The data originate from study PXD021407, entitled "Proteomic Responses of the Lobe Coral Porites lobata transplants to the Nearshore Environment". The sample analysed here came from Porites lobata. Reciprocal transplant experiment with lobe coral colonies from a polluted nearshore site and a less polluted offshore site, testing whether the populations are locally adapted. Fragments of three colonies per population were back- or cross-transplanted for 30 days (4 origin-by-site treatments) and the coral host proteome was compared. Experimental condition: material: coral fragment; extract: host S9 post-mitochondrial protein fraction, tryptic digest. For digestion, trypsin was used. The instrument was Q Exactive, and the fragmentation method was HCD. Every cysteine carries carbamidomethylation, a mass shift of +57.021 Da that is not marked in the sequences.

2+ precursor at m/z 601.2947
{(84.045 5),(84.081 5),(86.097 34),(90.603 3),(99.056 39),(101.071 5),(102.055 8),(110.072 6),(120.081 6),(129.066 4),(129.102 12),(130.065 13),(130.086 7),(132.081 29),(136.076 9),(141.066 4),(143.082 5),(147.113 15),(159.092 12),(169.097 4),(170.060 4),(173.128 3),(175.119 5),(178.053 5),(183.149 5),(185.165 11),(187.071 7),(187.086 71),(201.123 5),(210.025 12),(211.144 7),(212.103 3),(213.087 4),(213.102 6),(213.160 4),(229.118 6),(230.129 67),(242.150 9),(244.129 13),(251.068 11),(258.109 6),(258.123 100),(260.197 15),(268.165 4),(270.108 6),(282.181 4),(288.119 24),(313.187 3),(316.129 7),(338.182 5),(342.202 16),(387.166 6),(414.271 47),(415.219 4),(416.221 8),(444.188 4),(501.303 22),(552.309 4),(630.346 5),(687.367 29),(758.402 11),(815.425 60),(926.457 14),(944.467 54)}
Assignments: 147.113 is y1 +K, 260.197 is y2 +L, 414.271 is y4 +PG, 501.303 is y5 +S, 630.346 is y6 +E, 687.367 is y7 +G, 758.402 is y8 +A, 815.425 is y9 +G, 944.467 is y10 +E, 258.123 is b2 +AW, 387.166 is b3 +E, 444.188 is b4 +G, 129.102 is y1-H2O, 130.086 is y1-NH3, 926.457 is y10-H2O, 230.129 is a2, 101.071 is internal-GA-CO, 129.066 is internal-GA, 187.071 is internal-EG, 258.109 is internal-EGA, 268.165 is internal-PGL, 316.129 is internal-WE, 84.045 is immonium E-H2O, 84.081 is immonium K-NH3, 86.097 is immonium L/I, 102.055 is immonium E, 159.092 is immonium W
Assignment: AWEGAGESPGLK
Certainty: confident
Chemical formula: C53H80N14O18
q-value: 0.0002
Taxon: Porites lobata
Observed mass: 1200.575 Da